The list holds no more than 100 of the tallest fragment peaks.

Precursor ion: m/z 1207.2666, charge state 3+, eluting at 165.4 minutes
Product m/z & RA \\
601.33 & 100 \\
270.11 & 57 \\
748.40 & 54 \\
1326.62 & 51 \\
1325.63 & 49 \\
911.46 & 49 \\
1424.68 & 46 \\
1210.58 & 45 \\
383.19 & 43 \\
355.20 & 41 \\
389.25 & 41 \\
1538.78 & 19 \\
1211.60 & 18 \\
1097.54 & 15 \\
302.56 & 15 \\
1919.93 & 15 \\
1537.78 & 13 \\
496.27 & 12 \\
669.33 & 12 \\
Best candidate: AGGPTDAVIDSLVEVFEPGDIIVDGGNAYFPDTIR, 90%
Molecular formula: C162H247N39O55
Monoisotopic mass: 3618.7730 Da
Error: +1.4 ppm
Intensity explained: 88%
Cleavages seen: 11 of 34
Annotation:
ion	m/z
internal PGD	270.11
internal PGDI	383.19
y_3+	389.25
y_5+	601.33
b_8+	669.33
y_6+	748.40
y_7+	911.46
b_12+	1097.54
y_11+	1210.58
y_12+	1325.63
y_12+ isotope	1326.62
y_13+	1424.68
y_14+	1537.78
y_14+ isotope	1538.78
y_18+	1919.93

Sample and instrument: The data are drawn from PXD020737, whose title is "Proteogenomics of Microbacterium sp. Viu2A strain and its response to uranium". Derived from Microbacterium sp. The sample: strain: Viu2A. Cleavage enzyme: trypsin. Tandem mass spectra were obtained on Q Exactive HF.